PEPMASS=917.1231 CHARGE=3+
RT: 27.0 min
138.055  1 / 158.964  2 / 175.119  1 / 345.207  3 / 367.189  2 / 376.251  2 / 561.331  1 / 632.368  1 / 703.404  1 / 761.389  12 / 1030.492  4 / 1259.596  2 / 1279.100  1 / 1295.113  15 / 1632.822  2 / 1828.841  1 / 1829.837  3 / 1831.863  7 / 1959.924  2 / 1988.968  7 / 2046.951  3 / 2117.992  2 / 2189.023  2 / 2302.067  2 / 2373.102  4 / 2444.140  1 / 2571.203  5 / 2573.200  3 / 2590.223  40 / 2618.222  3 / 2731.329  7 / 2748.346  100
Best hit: (+304.21)-AANAASGAGGSSAAAGSRPGDGGSLGSGAR - 90%
Modified residues: a TMTpro tag on the N-terminus; Calculated monoisotopic mass: 2748.3460 Da; Precursor error: +0.5 ppm; Explained intensity: 18%; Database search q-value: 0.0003; Protein's organism: Rattus norvegicus; Observed mass: 2748.347 Da
Explained peaks:
- 175.119: y(1)
- 376.251: b(1)
- 561.331: b(3)
- 632.368: b(4)
- 703.404: b(5)
- 761.389: y(9)
- 1030.492: y(12)
- 1831.863: y(22)
- 1959.924: y(24)
- 1988.968: b(21)
- 2046.951: y(25)
- 2117.992: y(26)
- 2189.023: y(27)

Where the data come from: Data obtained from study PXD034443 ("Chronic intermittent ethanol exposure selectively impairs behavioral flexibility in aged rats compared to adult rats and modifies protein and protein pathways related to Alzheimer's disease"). The sample comes from Rattus norvegicus. Experimental condition: material: hippocampus; time: aged (70 weeks old at start); tmt mix: ethanol gavage and water gavage rats; fraction: 18. Enzymatic digestion was performed using trypsin. MS used: Q Exactive HF.